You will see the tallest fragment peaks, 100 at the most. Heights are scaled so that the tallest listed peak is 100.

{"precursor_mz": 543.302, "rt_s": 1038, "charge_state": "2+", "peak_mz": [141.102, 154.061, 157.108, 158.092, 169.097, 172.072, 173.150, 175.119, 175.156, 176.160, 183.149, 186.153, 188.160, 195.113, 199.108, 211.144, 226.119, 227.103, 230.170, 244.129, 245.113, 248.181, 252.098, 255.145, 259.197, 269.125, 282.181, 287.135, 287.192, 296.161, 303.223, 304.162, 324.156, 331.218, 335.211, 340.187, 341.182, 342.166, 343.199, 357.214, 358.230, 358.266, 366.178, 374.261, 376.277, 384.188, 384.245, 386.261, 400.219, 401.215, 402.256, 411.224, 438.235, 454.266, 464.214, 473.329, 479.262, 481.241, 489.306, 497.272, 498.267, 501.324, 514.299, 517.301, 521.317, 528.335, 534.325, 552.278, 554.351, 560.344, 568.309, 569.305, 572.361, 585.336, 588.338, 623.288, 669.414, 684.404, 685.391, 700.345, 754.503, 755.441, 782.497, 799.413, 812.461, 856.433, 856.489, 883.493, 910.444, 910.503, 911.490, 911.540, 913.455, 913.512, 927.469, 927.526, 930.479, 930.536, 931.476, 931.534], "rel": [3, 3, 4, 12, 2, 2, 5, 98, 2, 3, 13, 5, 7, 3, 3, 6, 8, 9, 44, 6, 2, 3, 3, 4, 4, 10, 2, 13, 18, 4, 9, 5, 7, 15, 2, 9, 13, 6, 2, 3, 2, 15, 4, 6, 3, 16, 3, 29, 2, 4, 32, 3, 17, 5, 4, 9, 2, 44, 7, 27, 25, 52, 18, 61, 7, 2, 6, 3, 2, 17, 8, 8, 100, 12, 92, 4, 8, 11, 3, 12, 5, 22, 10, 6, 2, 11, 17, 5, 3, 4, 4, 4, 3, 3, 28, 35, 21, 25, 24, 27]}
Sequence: (tmt)-GVMAPPER, probability 0.99
Modifications: a TMT 6/10/11-plex tag on the N-terminus | Elemental formula: C44[13C]4H81N12[15N]O13S | Theoretical neutral mass: 1084.5902 Da | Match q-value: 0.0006 | Order not shown by the fragments: none
Peak labels: 157.108 y1-H2O; 158.092 y1-NH3; 175.119 y1; 230.170 whole tag; 259.197 a1; 287.135 y2-NH3; 287.192 b1; 304.162 y2; 324.156 internal PPE; 342.166 y6-NH3²⁺; 358.266 a2; 384.188 y3-NH3; 386.261 b2; 401.215 y3; 481.241 y4-NH3; 489.306 a3; 498.267 y4; 517.301 b3; 552.278 y5-NH3; 560.344 a4; 569.305 y5; 588.338 b4; 685.391 b5; 700.345 y6; 799.413 y7; 883.493 a7; 911.490 b7
Probable second peptide in the scan: (tmt)-TAVAPIER (2+), giving 402.256 b2; 501.324 b3; 514.299 y4; 572.361 b4; 585.336 y5; 669.414 b5; 684.404 y6; 755.441 y7; 782.497 b6; 911.540 b7

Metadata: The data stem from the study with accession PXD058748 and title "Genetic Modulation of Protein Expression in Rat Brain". Source species: Rattus norvegicus. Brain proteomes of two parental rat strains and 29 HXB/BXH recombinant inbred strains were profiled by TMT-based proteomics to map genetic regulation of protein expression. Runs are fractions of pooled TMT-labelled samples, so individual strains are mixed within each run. Digested with trypsin. Acquisition details: instrument Orbitrap Fusion, fragmentation HCD.